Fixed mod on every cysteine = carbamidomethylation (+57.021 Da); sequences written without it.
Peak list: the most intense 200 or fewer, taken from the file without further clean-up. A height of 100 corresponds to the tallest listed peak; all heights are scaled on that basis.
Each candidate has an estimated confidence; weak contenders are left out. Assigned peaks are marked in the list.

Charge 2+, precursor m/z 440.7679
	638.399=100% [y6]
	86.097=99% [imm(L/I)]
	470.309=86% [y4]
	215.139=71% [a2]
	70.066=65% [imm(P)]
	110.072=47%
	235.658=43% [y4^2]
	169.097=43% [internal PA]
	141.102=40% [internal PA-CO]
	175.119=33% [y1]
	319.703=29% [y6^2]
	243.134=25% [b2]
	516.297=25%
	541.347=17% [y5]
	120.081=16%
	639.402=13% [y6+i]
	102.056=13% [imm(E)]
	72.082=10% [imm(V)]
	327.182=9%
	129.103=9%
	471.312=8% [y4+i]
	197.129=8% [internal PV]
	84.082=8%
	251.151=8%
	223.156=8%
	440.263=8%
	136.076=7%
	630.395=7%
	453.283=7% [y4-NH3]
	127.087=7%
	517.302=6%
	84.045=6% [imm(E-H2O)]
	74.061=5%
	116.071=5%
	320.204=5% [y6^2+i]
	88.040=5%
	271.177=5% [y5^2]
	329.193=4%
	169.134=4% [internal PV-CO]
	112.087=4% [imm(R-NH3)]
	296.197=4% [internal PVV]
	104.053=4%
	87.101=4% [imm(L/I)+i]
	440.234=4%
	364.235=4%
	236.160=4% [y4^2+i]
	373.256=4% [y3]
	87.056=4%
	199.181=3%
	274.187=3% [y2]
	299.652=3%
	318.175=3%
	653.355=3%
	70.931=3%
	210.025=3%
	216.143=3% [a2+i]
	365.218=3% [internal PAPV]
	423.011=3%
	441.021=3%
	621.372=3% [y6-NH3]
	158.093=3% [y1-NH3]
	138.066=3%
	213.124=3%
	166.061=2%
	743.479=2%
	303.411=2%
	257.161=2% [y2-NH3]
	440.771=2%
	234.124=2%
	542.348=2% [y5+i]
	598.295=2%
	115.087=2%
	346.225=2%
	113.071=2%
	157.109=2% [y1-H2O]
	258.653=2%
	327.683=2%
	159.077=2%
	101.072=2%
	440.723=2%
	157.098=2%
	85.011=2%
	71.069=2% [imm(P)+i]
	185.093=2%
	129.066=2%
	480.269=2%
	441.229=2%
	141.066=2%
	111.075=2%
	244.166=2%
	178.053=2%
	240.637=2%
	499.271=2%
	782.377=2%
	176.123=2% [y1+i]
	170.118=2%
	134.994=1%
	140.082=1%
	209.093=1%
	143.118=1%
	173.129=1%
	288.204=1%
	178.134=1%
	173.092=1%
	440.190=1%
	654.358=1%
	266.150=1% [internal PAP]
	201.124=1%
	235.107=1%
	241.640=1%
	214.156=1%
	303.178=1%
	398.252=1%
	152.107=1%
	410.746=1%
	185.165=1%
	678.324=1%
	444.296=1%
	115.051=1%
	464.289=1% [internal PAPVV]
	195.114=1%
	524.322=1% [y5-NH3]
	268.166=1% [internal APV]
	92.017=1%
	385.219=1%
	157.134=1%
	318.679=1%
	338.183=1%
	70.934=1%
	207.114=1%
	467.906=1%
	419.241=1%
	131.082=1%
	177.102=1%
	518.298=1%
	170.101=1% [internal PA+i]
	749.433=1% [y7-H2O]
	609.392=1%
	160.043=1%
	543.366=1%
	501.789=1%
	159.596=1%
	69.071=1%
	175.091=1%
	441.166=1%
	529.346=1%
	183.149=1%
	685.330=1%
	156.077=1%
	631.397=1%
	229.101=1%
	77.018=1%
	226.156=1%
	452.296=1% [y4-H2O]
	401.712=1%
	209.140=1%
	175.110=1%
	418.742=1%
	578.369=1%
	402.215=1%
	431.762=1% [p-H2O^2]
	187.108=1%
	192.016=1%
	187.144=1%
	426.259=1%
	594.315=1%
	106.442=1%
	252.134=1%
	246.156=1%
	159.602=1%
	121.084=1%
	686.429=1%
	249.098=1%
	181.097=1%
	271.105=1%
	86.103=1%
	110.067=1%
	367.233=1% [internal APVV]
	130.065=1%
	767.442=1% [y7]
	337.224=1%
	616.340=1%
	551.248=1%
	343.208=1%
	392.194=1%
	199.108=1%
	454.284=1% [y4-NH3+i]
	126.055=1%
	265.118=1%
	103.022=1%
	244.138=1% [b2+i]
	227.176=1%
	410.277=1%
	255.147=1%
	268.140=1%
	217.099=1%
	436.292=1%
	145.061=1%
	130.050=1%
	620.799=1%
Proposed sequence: LEPAPVVR
Confidence: 99%
Chemical formula: C40H69N11O11 | Calculated monoisotopic mass: 879.5178 Da | Intensity explained: 68% | Backbone bonds with an ion: 7 of 7 | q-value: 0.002 | Protein: PLD phosphodiesterase domain-containing protein (NITINOP_1834, A0A0S4KU02) | Organism: Candidatus Nitrospira

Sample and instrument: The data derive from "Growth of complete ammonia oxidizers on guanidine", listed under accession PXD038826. The sample is from Candidatus Nitrospira inopinata. Cells lysed in urea/thiourea, reduced with DTT, alkylated with iodoacetamide, trypsin digested, desalted on C18 ZipTips; nanoLC-MS on Q Exactive HF, Orbitrap MS 350-1550 m/z at 120,000 resolution. Peptides were produced with trypsin as the protease. Fragmentation: HCD; instrument: Q Exactive HF.